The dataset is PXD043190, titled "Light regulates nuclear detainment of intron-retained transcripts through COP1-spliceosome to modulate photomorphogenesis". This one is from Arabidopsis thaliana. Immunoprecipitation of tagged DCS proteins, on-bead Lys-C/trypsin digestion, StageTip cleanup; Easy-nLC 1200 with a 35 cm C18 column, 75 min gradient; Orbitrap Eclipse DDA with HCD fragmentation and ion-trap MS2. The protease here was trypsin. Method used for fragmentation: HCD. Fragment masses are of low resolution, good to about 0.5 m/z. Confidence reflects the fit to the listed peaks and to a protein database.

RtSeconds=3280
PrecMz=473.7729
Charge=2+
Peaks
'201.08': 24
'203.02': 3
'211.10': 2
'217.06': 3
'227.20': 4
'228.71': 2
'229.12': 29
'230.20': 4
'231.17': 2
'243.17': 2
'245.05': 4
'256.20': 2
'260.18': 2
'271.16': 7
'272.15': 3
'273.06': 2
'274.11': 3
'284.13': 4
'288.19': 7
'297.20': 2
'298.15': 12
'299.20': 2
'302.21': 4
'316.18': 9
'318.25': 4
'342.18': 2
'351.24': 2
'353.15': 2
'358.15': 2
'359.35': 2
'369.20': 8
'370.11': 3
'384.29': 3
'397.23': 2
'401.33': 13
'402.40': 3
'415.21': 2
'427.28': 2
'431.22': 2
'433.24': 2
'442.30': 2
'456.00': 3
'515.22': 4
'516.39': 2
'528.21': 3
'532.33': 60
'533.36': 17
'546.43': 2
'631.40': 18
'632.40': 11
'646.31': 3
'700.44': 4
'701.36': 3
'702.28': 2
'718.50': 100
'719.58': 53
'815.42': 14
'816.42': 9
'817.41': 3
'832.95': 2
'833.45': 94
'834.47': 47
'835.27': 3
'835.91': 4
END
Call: IDSVMLLR, confident
Mods: none
Molecular formula: C41H75N11O12S
Theoretical neutral mass: 945.5317 Da
Explained intensity: 79%
Bond coverage: 5 of 7
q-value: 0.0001
Fragment matches:
y3+ 401.33
y4+ 532.33
y5+ 631.40
y6+ 718.50
y7+ 833.45
b2+ 229.12
b3+ 316.18
b4+ 415.21
y2-NH3+ 271.16
y3-NH3+ 384.29
y6-H2O+ 700.44
y7-H2O+ 815.42
b2-H2O+ 211.10
b3-H2O+ 298.15
b4-H2O+ 397.23
b5-H2O+ 528.21
a2+ 201.08
y3+ isotope 402.40
y4+ isotope 533.36
y6+ isotope 719.58
y7+ isotope 834.47